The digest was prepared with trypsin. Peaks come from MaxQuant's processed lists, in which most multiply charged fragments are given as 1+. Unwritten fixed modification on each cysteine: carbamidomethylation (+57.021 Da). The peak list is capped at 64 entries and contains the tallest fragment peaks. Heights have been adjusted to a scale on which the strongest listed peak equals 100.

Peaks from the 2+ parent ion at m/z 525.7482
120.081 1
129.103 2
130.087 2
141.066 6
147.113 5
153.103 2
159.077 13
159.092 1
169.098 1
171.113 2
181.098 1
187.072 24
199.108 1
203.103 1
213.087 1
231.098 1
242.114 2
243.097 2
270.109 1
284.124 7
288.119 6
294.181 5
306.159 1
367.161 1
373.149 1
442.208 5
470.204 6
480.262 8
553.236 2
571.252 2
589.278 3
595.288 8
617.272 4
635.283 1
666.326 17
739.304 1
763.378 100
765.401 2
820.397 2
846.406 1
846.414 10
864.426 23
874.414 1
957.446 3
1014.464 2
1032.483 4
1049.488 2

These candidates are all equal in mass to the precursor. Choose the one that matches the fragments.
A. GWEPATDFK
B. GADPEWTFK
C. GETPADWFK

Chosen: C (GETPADWFK). Per candidate, the matched b and y ions number 4 for A, 2 for B and 9 for C.

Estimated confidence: confident, 99%
Matched peaks:
763.378 → y6
187.072 → b2
864.426 → y7
666.326 → y5
159.077 → a2
846.414 → y7-H2O
480.262 → y3
595.288 → y4
284.124 → internal-PAD
288.119 → b3
470.204 → internal-PADW
147.113 → y1
294.181 → y2
617.272 → internal-PADWF
129.103 → y1-H2O
130.087 → y1-NH3
171.113 → internal-TP-CO
270.109 → b3-H2O
181.098 → internal-TP-H2O
373.149 → internal-ADW
120.081 → imm(F)
213.087 → internal-ET-H2O
169.098 → internal-PA
367.161 → b4-H2O
231.098 → internal-ET
203.103 → internal-ET-CO
739.304 → b7-H2O
159.092 → imm(W)
199.108 → internal-TP